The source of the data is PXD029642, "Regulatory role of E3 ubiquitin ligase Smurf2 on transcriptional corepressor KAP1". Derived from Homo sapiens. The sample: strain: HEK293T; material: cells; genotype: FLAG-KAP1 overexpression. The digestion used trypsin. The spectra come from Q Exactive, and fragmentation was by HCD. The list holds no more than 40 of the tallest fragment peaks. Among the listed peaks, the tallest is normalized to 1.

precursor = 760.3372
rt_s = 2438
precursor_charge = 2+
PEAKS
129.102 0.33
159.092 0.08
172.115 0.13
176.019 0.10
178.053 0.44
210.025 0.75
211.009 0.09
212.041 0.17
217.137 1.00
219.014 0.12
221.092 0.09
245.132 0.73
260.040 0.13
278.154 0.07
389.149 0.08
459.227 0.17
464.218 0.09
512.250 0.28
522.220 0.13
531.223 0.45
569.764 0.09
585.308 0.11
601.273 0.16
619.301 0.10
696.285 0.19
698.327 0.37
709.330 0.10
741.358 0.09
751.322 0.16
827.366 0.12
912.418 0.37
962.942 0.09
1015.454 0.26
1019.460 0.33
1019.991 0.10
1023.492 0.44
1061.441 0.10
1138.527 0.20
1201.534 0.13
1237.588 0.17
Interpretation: not identified